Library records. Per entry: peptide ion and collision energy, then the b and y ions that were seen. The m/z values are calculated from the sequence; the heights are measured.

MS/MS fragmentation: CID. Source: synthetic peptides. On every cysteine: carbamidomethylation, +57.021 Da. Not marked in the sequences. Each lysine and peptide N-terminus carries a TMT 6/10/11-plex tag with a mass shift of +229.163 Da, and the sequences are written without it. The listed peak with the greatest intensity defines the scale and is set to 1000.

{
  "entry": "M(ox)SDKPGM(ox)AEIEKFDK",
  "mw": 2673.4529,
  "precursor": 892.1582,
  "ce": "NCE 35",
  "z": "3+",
  "peak_list": [[376.276,608,"y1"],[377.206,95,"b1"],[468.765,27,"b4++"],[491.303,41,"y2"],[498.318,203,"y4++"],[545.802,14,"b6++"],[562.839,27,"y5++"],[579.265,365,"b3"],[619.320,27,"b7++"],[619.381,243,"y6++"],[638.371,81,"y3"],[654.838,27,"b8++"],[683.903,27,"y7++"],[719.421,135,"y8++"],[775.902,68,"b10++"],[792.939,41,"y9++"],[821.450,108,"y10++"],[840.423,297,"b11++"],[936.522,95,"b4"],[995.629,54,"y4"],[1019.052,68,"b12++"],[1048.605,1000,"y12++"],[1092.586,54,"b13++"],[1106.119,41,"y13++"],[1124.672,41,"y5"],[1149.635,122,"y14++"],[1150.099,878,"b14++"],[1237.756,68,"y6"],[1366.798,14,"y7"],[1437.835,41,"y8"],[1641.892,27,"y10"],[1679.839,41,"b11"],[1738.945,27,"y11"]]
}

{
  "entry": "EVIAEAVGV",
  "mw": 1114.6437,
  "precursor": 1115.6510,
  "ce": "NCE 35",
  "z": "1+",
  "peak_list": [[359.213,60,"b1"],[458.281,140,"b2"],[571.365,230,"b3"],[642.402,230,"b4"],[771.445,600,"b5"],[842.482,940,"b6"],[941.551,1000,"b7"],[998.572,390,"b8"]]
}

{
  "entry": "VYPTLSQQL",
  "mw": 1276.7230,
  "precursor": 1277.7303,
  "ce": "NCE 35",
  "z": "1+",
  "peak_list": [[475.251,30,"y4"],[492.302,390,"b2"],[588.335,10,"y5"],[589.355,30,"b3"],[689.383,30,"y6"],[690.402,320,"b4"],[786.436,400,"y7"],[803.486,550,"b5"],[890.518,370,"b6"],[949.499,770,"y8"],[1018.577,600,"b7"],[1146.636,1000,"b8"]]
}

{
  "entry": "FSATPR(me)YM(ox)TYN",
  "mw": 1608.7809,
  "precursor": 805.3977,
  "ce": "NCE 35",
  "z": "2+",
  "peak_list": [[296.124,20,"y2"],[377.239,390,"b1"],[397.172,40,"y3"],[439.197,20,"y6++"],[452.266,70,"b6++"],[464.271,160,"b2"],[487.724,30,"y7++"],[533.798,120,"b7++"],[535.308,190,"b3"],[538.247,20,"y8++"],[544.207,40,"y4"],[573.766,20,"y9++"],[607.315,90,"b8++"],[617.282,110,"y10++"],[636.355,710,"b4"],[657.839,310,"b9++"],[707.271,230,"y5"],[733.408,170,"b5"],[739.371,1000,"b10++"],[877.387,20,"y6"],[903.525,70,"b6"],[974.440,260,"y7"],[1066.588,40,"b7"],[1075.488,90,"y8"],[1146.525,90,"y9"],[1213.624,20,"b8"],[1233.557,410,"y10"],[1314.671,20,"b9"]]
}

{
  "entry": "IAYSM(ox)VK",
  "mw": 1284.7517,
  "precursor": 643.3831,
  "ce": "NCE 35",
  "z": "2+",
  "peak_list": [[343.254,370,"b1"],[376.276,440,"y1"],[414.291,260,"b2"],[436.741,10,"y5++"],[472.260,30,"y6++"],[475.344,170,"y2"],[577.355,290,"b3"],[622.380,1000,"y3"],[664.387,90,"b4"],[709.412,190,"y4"],[811.422,90,"b5"],[872.475,190,"y5"],[910.491,120,"b6"],[943.512,360,"y6"]]
}

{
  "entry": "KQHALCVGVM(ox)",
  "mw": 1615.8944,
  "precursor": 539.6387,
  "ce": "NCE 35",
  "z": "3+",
  "peak_list": [[166.053,180,"y1"],[265.122,60,"y2"],[322.143,70,"y3"],[421.212,70,"y4"],[426.776,40,"b3++"],[451.715,460,"y8++"],[462.295,50,"b4++"],[515.744,10,"y9++"],[518.837,360,"b5++"],[581.242,20,"y5"],[598.852,240,"b6++"],[648.387,600,"b7++"],[676.897,870,"b8++"],[726.432,1000,"b9++"]]
}

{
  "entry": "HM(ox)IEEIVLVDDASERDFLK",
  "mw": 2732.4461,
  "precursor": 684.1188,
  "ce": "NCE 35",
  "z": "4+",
  "peak_list": [[346.204,20,"y6+++"],[367.229,20,"b1"],[376.276,549,"y1"],[378.699,59,"b4++"],[398.894,20,"y8+++"],[443.221,216,"b5++"],[454.282,39,"y5++"],[489.360,294,"y2"],[499.763,667,"b6++"],[514.265,59,"b2"],[518.803,137,"y6++"],[546.296,98,"y12+++"],[549.297,1000,"b7++"],[562.319,235,"y7++"],[579.319,118,"y13+++"],[597.838,216,"y8++"],[605.839,804,"b8++"],[617.014,39,"y14+++"],[627.349,39,"b3"],[636.428,118,"y3"],[655.373,824,"b9++"],[661.673,177,"b15+++"],[700.016,177,"b16+++"],[712.886,902,"b10++"],[749.038,608,"b17+++"],[751.455,78,"y4"],[756.391,78,"b4"],[762.399,980,"y11++"],[770.400,196,"b11++"],[786.733,647,"b18+++"],[789.749,78,"y18+++"],[805.919,196,"b12++"],[818.941,961,"y12++"],[849.435,78,"b13++"],[868.475,333,"y13++"],[885.434,20,"b5"],[913.956,78,"b14++"],[925.017,118,"y14++"],[989.538,59,"y15++"],[992.006,98,"b15++"],[998.518,98,"b6"],[1036.599,20,"y6"],[1049.520,333,"b16++"],[1097.586,39,"b7"],[1123.054,78,"b17++"],[1123.631,216,"y7"],[1194.668,20,"y8"],[1210.670,78,"b8"]]
}

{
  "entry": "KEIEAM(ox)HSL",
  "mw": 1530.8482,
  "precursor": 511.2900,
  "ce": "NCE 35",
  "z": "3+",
  "peak_list": [[219.134,120,"y2"],[356.193,40,"y3"],[358.739,120,"b2++"],[408.700,160,"y7++"],[479.802,160,"b4++"],[515.321,120,"b5++"],[588.839,1000,"b6++"],[657.368,640,"b7++"]]
}

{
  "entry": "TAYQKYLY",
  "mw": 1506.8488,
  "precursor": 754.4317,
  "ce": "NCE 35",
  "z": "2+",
  "peak_list": [[331.218,60,"b1"],[402.255,80,"b2"],[525.821,290,"b5++"],[565.318,70,"b3"],[607.353,790,"b6++"],[663.895,1000,"b7++"],[693.377,80,"b4"],[815.486,90,"y4"],[943.545,80,"y5"],[1050.635,10,"b5"],[1106.608,110,"y6"],[1177.646,120,"y7"]]
}

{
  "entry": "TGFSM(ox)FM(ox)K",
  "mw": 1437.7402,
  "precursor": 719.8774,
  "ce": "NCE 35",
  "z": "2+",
  "peak_list": [[331.218,519,"b1"],[376.276,815,"y1"],[388.239,370,"b2"],[523.311,333,"y2"],[535.308,1000,"b3"],[622.340,593,"b4"],[670.380,593,"y3"],[769.375,333,"b5"],[817.415,111,"y4"],[904.447,593,"y5"],[916.444,407,"b6"],[1051.515,148,"y6"],[1063.479,296,"b7"],[1108.537,629,"y7"]]
}

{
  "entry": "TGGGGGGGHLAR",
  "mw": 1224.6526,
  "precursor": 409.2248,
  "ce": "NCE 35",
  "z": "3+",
  "peak_list": [[175.119,210,"y1"],[246.156,350,"y2"],[248.653,540,"y4++"],[277.164,240,"y5++"],[305.675,400,"y6++"],[331.218,400,"b1"],[334.185,430,"y7++"],[359.240,550,"y3"],[362.696,220,"y8++"],[388.239,260,"b2"],[391.207,1000,"y9++"],[419.718,30,"y10++"],[434.217,510,"b9++"],[445.261,170,"b3"],[448.228,100,"y11++"],[490.759,400,"b10++"],[496.299,250,"y4"],[502.282,180,"b4"],[526.278,120,"b11++"],[553.320,170,"y5"],[559.304,210,"b5"],[610.342,160,"y6"],[616.325,170,"b6"],[667.363,50,"y7"],[673.347,80,"b7"],[724.385,30,"y8"],[730.368,170,"b8"]]
}

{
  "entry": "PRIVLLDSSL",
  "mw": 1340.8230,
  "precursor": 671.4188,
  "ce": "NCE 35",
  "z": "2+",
  "peak_list": [[219.134,30,"y2"],[404.784,70,"b5++"],[421.193,10,"y4"],[461.326,150,"b6++"],[483.324,50,"b2"],[518.839,1000,"b7++"],[534.277,10,"y5"],[562.355,230,"b8++"],[605.871,530,"b9++"],[647.361,30,"y6"],[695.477,80,"b4"],[808.561,120,"b5"],[921.645,160,"b6"],[1036.672,120,"b7"],[1123.704,60,"b8"],[1210.736,20,"b9"]]
}

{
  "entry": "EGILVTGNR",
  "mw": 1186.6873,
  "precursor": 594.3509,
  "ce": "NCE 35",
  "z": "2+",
  "peak_list": [[175.119,90,"y1"],[273.653,50,"y5++"],[289.162,10,"y2"],[330.195,10,"y6++"],[346.183,70,"y3"],[359.213,370,"b1"],[416.234,220,"b2"],[447.231,220,"y4"],[529.318,600,"b3"],[546.299,250,"y5"],[642.402,1000,"b4"],[659.383,480,"y6"],[741.471,990,"b5"],[772.468,120,"y7"],[829.489,800,"y8"],[842.518,390,"b6"],[899.540,120,"b7"],[1013.583,330,"b8"]]
}